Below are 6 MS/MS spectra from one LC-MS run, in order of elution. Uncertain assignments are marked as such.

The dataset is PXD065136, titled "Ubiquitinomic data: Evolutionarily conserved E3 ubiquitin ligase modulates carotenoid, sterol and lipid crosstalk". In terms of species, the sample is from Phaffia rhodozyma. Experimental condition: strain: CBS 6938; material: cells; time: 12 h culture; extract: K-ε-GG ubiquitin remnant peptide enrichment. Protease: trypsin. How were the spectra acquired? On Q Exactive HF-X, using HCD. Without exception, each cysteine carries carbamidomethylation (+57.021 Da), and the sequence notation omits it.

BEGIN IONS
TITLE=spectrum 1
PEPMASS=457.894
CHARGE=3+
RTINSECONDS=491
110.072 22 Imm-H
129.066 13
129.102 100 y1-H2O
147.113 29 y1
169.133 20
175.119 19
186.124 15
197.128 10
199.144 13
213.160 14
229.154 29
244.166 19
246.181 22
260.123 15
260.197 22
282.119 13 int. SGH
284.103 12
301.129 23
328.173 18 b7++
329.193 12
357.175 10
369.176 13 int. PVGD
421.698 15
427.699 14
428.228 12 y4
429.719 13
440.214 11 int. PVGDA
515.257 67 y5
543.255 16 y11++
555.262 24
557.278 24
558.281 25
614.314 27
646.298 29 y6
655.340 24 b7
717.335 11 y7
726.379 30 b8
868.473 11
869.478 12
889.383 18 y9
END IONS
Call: TGKPVGDAMSGHSK [confident, 99%]
Bond coverage: 7 of 13; Taxon: Phaffia rhodozyma

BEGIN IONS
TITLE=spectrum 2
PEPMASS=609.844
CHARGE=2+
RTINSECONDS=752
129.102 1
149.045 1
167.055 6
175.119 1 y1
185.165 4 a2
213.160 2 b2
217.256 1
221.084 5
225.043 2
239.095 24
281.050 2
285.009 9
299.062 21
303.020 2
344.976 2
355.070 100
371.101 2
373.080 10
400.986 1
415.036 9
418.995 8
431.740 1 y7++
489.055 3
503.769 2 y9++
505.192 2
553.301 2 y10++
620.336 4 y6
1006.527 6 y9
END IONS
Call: IVGSK[GG]GTTVSR [fairly confident, 90%]
Bond coverage: 5 of 10; Taxon: Phaffia rhodozyma

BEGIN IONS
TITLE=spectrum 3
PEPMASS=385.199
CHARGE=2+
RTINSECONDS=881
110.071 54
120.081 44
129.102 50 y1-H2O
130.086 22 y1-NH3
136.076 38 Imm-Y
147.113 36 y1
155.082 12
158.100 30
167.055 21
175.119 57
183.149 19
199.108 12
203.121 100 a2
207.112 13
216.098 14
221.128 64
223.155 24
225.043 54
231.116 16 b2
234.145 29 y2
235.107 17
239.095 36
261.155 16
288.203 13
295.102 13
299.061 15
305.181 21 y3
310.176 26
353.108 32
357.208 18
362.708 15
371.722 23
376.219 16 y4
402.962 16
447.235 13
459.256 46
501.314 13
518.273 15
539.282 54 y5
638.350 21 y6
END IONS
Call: MVYAASK [confident, 99%]
Bond coverage: 6 of 6; Taxon: Phaffia rhodozyma

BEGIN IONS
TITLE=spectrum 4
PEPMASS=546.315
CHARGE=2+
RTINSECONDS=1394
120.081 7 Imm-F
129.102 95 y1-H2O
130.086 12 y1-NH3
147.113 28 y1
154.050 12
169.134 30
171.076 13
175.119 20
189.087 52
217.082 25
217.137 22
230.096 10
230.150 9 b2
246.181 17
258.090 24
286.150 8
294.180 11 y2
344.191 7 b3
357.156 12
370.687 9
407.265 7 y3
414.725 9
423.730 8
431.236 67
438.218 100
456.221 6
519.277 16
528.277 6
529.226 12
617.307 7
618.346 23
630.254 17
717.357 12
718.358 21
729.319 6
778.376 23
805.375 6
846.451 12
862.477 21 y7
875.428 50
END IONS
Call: TKNNQVLFK [fairly confident, 90%]
Bond coverage: 5 of 8; Taxon: Phaffia rhodozyma
Likely interfering peptide: SEPCVSGEVK [z=2] - b2 at 217.082; y2 at 246.181; y5 at 519.277; y6 at 618.346; y7 at 778.376; y8 at 875.428

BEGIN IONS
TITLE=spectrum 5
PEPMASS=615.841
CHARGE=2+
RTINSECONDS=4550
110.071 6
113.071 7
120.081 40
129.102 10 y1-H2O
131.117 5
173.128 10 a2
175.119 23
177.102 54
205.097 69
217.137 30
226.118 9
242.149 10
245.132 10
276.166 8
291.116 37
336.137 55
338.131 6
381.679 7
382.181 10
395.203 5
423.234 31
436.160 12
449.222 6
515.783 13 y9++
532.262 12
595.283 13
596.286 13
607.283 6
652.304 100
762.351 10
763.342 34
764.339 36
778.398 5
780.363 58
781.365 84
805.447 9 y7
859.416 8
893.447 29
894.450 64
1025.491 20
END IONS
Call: TVPQAIVDM[Oxidation]LK [tentative, 60%]
Likely interfering peptide: GFMLQGGDFTR [z=2] - y1 at 175.119; b2 at 205.097; y2 at 276.166; b3 at 336.137; y3 at 423.234; b4 at 449.222; y5 at 595.283; y6 at 652.304; y7 at 780.363; y8 at 893.447

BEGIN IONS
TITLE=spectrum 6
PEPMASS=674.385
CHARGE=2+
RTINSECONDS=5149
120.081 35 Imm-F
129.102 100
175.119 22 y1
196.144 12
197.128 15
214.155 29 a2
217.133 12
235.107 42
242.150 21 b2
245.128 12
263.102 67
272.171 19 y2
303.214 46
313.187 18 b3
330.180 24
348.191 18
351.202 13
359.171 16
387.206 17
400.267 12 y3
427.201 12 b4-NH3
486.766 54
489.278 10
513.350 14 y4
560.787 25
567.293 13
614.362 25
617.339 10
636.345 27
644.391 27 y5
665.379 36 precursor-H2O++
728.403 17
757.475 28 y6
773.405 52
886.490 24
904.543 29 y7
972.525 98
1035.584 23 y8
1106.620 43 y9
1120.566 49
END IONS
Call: QLAMFLMLKPR [confident, 99%]
Bond coverage: 9 of 10; Taxon: Phaffia rhodozyma